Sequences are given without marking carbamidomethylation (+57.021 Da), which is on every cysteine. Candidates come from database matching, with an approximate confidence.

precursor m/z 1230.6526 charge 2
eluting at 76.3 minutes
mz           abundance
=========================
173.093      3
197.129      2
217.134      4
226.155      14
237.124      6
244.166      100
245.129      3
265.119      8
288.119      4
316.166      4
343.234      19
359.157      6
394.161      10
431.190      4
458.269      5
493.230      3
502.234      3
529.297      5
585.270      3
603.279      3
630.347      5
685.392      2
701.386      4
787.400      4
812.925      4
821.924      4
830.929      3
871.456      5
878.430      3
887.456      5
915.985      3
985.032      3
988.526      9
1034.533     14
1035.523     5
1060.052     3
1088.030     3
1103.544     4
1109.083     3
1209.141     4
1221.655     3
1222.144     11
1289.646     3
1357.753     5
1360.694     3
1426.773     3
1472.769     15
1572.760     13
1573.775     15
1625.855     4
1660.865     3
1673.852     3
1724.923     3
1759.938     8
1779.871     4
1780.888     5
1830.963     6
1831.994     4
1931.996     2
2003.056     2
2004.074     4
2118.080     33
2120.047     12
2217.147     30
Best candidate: TYEVTGNLRPLLDTSVATADVPK - high
Modified residues: none | Chemical formula: C108H178N28O37 | Monoisotopic mass: 2459.2908 Da | Backbone bonds with an ion: 15 of 22 | Protein match: PEGA domain-containing protein (MXAN_5738, Q1D0E8) | Organism: Myxococcus xanthus | Neutral mass: 2459.291 Da
Matched peaks: 173.093 is internal AT; 197.129 is internal VP; 226.155 is y2-H2O; 237.124 is a2; 244.166 is y2; 265.119 is b2; 288.119 is internal TAD; 343.234 is y3; 359.157 is internal ATAD; 394.161 is b3; 458.269 is y4; 493.230 is b4; 529.297 is y5; 630.347 is y6; 701.386 is y7; 787.400 is b14^2; 821.924 is b15-H2O^2; 830.929 is b15^2; 871.456 is b16-H2O^2; 878.430 is b8; 915.985 is b17^2; 988.526 is y10; 1034.533 is b9; 1103.544 is y11; 1109.083 is b21^2; 1221.655 is prec-H2O^2; 1222.144 is prec-NH3^2; 1357.753 is b12; 1426.773 is y14; 1472.769 is b13; 1660.865 is b15; 1759.938 is b16; 1830.963 is b17; 1931.996 is b18; 2003.056 is b19; 2004.074 is b19 13C; 2118.080 is b20; 2217.147 is b21

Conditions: Organism(s): Myxococcus xanthus DK 1622. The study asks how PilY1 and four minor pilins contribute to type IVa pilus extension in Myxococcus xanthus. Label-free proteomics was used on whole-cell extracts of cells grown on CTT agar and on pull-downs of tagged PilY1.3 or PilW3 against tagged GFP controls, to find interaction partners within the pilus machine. Sample conditions: strain: DK1622 derivative. The sample was digested using trypsin. What were the spectra measured on? Q Exactive.